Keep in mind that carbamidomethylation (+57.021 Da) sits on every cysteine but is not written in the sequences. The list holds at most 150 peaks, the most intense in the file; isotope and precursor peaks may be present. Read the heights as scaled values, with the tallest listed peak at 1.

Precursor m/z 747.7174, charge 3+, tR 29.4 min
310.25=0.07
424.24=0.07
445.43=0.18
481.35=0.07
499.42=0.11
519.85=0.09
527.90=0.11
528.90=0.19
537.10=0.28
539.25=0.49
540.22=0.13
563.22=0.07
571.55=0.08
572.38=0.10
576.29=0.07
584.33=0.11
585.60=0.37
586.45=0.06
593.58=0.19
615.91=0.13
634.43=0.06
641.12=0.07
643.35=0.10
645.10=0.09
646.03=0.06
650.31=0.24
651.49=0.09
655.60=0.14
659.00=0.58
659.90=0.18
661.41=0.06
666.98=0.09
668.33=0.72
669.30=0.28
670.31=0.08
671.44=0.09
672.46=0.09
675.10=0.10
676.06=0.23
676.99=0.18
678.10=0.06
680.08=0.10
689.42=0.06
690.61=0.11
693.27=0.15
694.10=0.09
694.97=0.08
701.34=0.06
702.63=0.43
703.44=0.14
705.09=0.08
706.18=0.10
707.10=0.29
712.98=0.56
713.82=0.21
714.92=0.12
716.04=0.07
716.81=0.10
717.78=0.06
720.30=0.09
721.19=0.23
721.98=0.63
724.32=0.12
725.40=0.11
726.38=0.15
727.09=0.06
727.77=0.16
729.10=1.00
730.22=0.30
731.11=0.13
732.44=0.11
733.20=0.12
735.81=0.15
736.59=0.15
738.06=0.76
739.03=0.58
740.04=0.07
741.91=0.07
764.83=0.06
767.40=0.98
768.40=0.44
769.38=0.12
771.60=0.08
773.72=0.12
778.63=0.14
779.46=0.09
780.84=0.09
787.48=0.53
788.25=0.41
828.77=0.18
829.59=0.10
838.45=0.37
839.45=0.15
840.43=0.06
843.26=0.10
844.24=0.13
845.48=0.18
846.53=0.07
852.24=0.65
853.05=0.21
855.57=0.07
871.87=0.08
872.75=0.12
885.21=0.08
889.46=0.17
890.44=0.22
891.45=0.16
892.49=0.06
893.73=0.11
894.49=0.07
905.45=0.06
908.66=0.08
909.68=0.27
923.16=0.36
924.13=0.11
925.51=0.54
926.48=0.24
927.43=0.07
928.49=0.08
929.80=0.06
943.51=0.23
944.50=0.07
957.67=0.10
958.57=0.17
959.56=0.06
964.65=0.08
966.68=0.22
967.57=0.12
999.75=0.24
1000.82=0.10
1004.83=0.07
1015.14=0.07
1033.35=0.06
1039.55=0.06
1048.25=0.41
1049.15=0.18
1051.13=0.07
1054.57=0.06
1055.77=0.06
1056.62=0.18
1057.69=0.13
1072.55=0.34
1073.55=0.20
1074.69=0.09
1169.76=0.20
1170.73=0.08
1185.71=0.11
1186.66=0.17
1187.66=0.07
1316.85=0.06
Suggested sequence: VSQALSGKN(+0.98)AVLFSAVEDNYK
Estimated confidence: high, 85%
Alternative assignments: something else (very low, 15%)
Mods: deamidation on N9
Elemental formula: C99H157N25O34
Calculated monoisotopic mass: 2240.1325 Da
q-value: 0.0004
Residues the ladder does not order: V1-A4, S6-G7, N9-V11
Interpreted peaks: 729.10 b15-H2O(2+), 767.40 y6, 738.06 b15(2+), 668.33 y5, 852.24 b17(2+), 659.00 b13(2+), 925.51 y8, 787.48 b16(2+), 539.25 y4, 768.40 y6 isotope, 702.63 b14(2+), 1048.25 b20(2+), 838.45 y7, 585.60 b12(2+), 1072.55 y9, 669.30 y5 isotope, 909.68 b18(2+), 926.48 y8 isotope, 966.68 b19(2+), 1169.76 b12, 1073.55 y9 isotope, 593.58 y10(2+), 528.90 b11(2+), 1056.62 b11, 839.45 y7 isotope, 735.81 y13(2+), 1057.69 b11 isotope, 540.22 y4 isotope, 499.42 b5, 1185.71 y10, 957.67 b19-H2O(2+) or b10, 643.35 b7, 1170.73 b12 isotope, 928.49 y17(2+), 424.24 y3, 310.25 y2, 481.35 b5-H2O, 1316.85 b13, 1054.57 y9-H2O

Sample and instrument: Derived from Eubacterium limosum. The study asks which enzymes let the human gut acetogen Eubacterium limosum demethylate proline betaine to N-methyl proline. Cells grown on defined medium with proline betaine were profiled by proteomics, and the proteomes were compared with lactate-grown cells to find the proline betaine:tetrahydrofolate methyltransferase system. Conditions of this sample: strain: ATCC 8486; material: cells; medium: defined medium with 50 mM proline betaine; treatment: growth substrate proline betaine. Peptides were generated by digestion with trypsin. Note that the instrument was Orbitrap Fusion. Low-resolution MS/MS; allow 0.5 m/z on fragment masses.